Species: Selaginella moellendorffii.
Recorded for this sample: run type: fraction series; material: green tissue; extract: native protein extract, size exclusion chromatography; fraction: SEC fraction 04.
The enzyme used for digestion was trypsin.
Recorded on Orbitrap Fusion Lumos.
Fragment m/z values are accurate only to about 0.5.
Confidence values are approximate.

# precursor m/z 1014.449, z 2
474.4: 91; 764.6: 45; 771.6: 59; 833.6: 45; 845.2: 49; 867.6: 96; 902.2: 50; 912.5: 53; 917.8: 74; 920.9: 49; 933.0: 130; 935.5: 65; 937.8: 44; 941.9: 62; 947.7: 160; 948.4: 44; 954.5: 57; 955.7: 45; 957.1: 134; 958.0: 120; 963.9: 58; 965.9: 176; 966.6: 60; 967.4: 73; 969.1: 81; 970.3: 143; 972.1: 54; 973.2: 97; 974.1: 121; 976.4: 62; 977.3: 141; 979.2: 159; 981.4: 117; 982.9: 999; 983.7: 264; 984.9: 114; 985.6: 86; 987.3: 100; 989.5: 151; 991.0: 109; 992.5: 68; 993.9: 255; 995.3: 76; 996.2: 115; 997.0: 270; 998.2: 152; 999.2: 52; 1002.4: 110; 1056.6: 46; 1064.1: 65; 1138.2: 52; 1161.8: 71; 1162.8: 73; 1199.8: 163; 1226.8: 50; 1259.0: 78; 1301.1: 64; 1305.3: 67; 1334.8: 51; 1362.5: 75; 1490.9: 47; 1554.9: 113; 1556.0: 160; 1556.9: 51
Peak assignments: 981.4 (b9), 867.6 (b8), 474.4 (y4), 771.6 (y7)
Suggested sequence: SIAEEAHENEM[Oxidation]PAEPETK (very likely)
Mods: oxidation on M11
Calculated mass: 2026.8790 Da
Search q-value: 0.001
Stretches of unproven order: S1-E8, E10-M11, P12-E14, P15-K18